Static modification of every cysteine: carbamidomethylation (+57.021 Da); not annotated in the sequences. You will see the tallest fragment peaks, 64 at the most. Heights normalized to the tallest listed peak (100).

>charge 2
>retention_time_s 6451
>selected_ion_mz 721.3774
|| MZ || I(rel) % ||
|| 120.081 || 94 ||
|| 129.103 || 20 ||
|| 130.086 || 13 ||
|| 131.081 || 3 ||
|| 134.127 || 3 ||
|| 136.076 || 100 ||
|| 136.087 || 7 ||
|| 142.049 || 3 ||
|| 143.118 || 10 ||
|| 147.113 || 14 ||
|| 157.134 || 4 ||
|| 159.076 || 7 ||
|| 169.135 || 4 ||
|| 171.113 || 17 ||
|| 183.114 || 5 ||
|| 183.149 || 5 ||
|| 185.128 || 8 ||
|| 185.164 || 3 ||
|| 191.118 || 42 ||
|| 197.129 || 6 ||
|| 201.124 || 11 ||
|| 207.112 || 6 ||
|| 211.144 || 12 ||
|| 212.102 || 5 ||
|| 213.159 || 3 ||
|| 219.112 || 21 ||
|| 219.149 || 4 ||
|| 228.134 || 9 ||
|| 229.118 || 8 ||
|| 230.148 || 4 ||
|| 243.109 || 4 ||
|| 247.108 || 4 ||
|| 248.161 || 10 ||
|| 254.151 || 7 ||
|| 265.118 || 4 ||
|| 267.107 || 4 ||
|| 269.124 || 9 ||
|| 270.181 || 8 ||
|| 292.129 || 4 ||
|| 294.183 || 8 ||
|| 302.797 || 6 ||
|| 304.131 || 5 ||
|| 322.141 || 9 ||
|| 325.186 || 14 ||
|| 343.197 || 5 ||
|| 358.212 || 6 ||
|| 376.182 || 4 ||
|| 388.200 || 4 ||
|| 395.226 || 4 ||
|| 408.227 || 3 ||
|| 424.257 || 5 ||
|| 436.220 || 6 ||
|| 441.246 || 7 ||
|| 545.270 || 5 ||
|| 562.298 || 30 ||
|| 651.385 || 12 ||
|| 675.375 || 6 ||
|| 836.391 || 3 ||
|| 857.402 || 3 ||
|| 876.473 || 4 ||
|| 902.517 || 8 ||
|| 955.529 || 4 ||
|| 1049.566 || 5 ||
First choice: TGYAGVQNPLFFK
ID confidence: 0.99
PTMs: none | Elemental formula: C69H100N16O18 | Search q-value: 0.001 | Protein's organism: Proteus mirabilis | Cleavage: one end was not made by the enzyme
Identified fragments:
147.113	y1
294.183	y2
441.246	y3
651.385	y5
1049.566	y9
159.076	b2
322.141	b3
129.103	y1-18
130.086	y1-17
876.473	y7-17
304.131	b3-18
131.081	a2
183.149	int(PL-28)
211.144	int(PL)
212.102	int(NP)
228.134	int(VQ)
243.109	int(QN)
292.129	int(GYA)
325.186	int(NPL)
358.212	int(PLF)
408.227	int(LFF)
120.081	imm. F
136.076	imm. Y

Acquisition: The study covers Candida albicans and Proteus mirabilis HI4320. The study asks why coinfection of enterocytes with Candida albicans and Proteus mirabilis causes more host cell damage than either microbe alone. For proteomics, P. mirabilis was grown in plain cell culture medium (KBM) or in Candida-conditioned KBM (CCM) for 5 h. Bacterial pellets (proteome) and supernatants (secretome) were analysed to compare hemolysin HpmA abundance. Sample conditions: strain: HI4320; medium: KBM cell culture medium; treatment: none (unconditioned medium); time: 5 h. Proteins were digested with trypsin. Instrument = Q Exactive HF.